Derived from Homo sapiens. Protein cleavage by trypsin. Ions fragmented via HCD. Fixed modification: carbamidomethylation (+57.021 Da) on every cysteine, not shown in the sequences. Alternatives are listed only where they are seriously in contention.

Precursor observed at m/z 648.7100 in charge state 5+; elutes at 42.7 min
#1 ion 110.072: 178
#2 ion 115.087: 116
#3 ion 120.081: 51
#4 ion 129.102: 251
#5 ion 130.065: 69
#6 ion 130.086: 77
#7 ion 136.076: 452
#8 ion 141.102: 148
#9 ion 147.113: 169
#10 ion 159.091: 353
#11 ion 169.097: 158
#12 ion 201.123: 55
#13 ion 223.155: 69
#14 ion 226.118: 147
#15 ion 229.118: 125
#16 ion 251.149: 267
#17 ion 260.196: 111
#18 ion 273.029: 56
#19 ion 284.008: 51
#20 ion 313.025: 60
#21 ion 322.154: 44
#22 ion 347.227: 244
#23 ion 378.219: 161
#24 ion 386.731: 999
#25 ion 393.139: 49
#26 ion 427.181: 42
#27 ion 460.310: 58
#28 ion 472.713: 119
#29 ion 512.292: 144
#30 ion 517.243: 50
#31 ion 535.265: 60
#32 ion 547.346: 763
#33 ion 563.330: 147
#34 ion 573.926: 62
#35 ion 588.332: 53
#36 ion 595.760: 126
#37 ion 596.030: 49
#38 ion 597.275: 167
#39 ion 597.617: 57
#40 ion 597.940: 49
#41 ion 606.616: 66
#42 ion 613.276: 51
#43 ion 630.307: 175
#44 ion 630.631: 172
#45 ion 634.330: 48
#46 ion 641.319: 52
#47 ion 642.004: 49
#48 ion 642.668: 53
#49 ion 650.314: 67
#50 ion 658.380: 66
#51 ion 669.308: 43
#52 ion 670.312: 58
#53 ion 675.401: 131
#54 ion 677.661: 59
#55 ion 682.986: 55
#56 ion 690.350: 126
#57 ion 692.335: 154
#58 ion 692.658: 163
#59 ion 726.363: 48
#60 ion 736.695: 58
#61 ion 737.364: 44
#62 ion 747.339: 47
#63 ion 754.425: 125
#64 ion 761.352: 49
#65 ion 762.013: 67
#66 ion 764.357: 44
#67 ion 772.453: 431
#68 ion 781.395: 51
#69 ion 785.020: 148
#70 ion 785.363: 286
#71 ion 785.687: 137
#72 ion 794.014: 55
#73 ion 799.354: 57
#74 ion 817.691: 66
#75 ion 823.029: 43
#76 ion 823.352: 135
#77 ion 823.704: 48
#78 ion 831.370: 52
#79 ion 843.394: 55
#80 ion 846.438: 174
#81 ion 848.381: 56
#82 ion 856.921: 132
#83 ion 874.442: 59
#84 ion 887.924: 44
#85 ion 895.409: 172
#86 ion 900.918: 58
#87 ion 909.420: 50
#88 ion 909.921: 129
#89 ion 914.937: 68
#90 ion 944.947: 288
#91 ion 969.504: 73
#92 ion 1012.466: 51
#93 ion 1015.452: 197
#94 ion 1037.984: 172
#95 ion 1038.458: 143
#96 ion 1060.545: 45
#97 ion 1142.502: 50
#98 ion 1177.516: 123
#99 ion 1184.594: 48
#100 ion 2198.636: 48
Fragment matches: y1+ +K 147.113; y2+ +L 260.196; y3+ +S 347.227; y4+ +I 460.310; y5+ +S 547.346; y6+ +Q 675.401; y7+ +P 772.453; y7++ 386.731; b2+ +AP 169.097; b8+ 1015.452; b14++ 831.370; b15++ +Q 895.409; b15+++ 597.275; b16++ +V 944.947; b16+++ 630.307; b17++ +W 1037.984; b17+++ 692.335; b19+++ +YD 785.020; b20+++ +N(deam) 823.352; y1-H2O+ 129.102; y1-NH3+ 130.086; y6-NH3+ 658.380; y7-NH3++ 378.219; a2+ 141.102; int SI 201.123; int PQ 226.118; immonium H 110.072; immonium F 120.081; immonium Y 136.076; immonium W 159.091
Best hit: APYYNYKDPAGHFHQVWYDN(deam)PQSISLK (0.95)
Modified residues: deamidation on N20; Monoisotopic mass: 3238.5148 Da; Share of listed intensity explained: 55%; Protein: Di-N-acetylchitobiase (CTBS, Q01459); Precursor neutral mass: 3238.514 Da; Order not shown by the fragments: A1-P2, Y3-D8, P9-H14, Y18-D19